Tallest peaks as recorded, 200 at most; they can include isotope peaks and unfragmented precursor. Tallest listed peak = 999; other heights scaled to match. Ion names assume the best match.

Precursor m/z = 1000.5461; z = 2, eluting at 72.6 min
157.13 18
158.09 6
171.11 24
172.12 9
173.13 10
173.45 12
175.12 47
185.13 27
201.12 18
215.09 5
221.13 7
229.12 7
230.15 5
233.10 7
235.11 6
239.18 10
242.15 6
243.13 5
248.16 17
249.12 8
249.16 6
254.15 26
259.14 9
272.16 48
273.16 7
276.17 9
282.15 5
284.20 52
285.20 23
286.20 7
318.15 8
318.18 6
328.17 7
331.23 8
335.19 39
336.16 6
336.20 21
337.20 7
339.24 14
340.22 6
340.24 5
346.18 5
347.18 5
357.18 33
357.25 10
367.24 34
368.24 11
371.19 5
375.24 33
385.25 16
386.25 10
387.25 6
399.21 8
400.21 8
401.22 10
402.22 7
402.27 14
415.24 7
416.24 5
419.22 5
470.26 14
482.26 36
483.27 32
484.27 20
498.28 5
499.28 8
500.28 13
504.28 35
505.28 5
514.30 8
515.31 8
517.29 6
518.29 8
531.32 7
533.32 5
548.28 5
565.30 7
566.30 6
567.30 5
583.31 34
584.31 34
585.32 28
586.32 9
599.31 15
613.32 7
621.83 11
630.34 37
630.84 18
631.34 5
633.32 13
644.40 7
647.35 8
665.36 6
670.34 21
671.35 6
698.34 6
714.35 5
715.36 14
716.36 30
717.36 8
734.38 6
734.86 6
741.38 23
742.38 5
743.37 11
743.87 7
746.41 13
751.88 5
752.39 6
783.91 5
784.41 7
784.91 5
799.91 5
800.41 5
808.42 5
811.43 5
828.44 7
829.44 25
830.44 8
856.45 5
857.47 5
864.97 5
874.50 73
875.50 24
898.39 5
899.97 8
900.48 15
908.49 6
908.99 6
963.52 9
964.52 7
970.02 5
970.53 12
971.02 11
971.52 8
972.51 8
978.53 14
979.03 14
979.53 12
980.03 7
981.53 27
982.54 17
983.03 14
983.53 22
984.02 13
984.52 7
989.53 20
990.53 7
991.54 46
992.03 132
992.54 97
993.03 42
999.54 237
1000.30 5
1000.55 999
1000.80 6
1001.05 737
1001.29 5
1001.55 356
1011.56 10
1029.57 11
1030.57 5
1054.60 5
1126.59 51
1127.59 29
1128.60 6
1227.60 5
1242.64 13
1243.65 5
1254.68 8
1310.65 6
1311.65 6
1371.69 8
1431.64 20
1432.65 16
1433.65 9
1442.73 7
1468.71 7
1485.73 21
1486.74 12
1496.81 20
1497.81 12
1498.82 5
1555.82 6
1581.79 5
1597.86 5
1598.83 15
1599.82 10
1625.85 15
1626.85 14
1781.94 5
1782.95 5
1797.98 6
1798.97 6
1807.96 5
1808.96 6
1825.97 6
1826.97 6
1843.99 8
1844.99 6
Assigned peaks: [(175.12, "y1"), (276.17, "y2"), (375.24, "y3"), (504.28, "y4"), (633.32, "y5"), (746.41, "y6"), (874.50, "y7"), (989.53, "y8"), (630.34, "y10²⁺"), (751.88, "y12²⁺"), (808.42, "y13²⁺"), (864.97, "y14²⁺"), (908.49, "y15²⁺"), (185.13, "b2"), (272.16, "b3"), (385.25, "b4"), (1011.56, "b9"), (1126.59, "b10"), (1254.68, "b11"), (1496.81, "b13"), (1625.85, "b14"), (1825.97, "b16"), (158.09, "y1-NH3"), (259.14, "y2-NH3"), (857.47, "y7-NH3"), (1242.64, "y10-NH3"), (621.83, "y10-NH3²⁺"), (1371.69, "y11-NH3"), (1485.73, "y12-NH3"), (743.37, "y12-NH3²⁺"), (1598.83, "y13-NH3"), (799.91, "y13-NH3²⁺"), (856.45, "y14-NH3²⁺"), (899.97, "y15-NH3²⁺"), (254.15, "b3-H2O"), (367.24, "b4-H2O"), (1807.96, "b16-H2O"), (157.13, "a2"), (357.25, "a4"), (1597.86, "a14"), (1797.98, "a16"), (991.54, "p-H2O²⁺"), (992.03, "p-NH3²⁺"), (1000.55, "p²⁺"), (173.13, "internal LS-CO"), (201.12, "internal LS"), (229.12, "internal EV"), (243.13, "internal LE"), (357.18, "internal LNE"), (470.26, "internal ILNE"), (273.16, "b3 iso1"), (368.24, "b4-H2O iso1"), (505.28, "y4 iso1"), (630.84, "y10²⁺ iso1"), (631.34, "y10²⁺ iso2"), (743.87, "y12-NH3²⁺ iso1"), (752.39, "y12²⁺ iso1"), (800.41, "y13-NH3²⁺ iso1"), (875.50, "y7 iso1"), (900.48, "y15-NH3²⁺ iso1"), (908.99, "y15²⁺ iso1"), (990.53, "y8 iso1"), (992.54, "p-NH3²⁺ iso1"), (993.03, "p-NH3²⁺ iso2"), (1001.05, "p²⁺ iso1"), (1001.55, "p²⁺ iso2"), (1127.59, "b10 iso1"), (1128.60, "b10 iso2"), (1243.65, "y10-NH3 iso1"), (1486.74, "y12-NH3 iso1"), (1497.81, "b13 iso1"), (1498.82, "b13 iso2"), (1599.82, "y13-NH3 iso1"), (1626.85, "b14 iso1"), (1798.97, "a16 iso1"), (1808.96, "b16-H2O iso1"), (1826.97, "b16 iso1")]
Putative IDs:
  ALSILNENRDKLEEVTR - confident
Calculated mass: 1999.0698 Da; Error: +3.9 ppm; Matched intensity: 69%; Bond coverage: 13 of 16; Taxon: Fusobacterium nucleatum

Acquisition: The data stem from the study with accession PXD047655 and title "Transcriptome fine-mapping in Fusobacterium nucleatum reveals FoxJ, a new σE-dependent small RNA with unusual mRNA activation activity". The sample analysed here came from Fusobacterium nucleatum subsp. nucleatum ATCC 23726. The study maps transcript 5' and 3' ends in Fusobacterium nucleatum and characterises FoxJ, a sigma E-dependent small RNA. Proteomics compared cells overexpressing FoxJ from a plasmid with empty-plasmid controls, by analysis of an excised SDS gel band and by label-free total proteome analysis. Recorded for this sample: strain: ATCC 23726; material: cells; genome: NZ_CP028109.1. enzyme=trypsin. Acquisition: HCD on Orbitrap Fusion.